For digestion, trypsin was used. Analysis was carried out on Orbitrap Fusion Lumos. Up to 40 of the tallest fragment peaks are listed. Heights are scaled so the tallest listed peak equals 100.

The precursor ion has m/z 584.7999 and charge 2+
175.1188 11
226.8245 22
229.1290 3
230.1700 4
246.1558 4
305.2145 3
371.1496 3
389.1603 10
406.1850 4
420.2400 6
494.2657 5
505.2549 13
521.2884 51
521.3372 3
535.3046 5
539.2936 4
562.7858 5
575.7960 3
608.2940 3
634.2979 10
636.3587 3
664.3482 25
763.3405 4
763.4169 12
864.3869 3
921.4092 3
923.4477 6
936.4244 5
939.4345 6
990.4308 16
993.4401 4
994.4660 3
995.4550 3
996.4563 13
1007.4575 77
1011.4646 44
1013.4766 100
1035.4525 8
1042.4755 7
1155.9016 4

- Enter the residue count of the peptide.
  The peptide is 7 residues long.

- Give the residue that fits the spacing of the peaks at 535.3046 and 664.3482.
  Peak-to-peak difference 129.0436; matches glutamate (E), residue mass 129.0426.

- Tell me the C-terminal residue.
  Arginine, symbol R.

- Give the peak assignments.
  b3 at 664.3482, y4 at 505.2549, b4 at 763.4169, y1 at 175.1188, y5 at 634.2979, y3-17 at 389.1603, b5 at 923.4477, b2 at 535.3046, y6 at 763.3405, y2 at 246.1558, y3 at 406.1850, whole tag at 305.2145, y2-17 at 229.1290, precursor-18^2 at 575.7960, a3 at 636.3587

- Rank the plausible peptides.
  [TMTpro]-TEEVC[Carbamidomethyl]AR, probability 0.99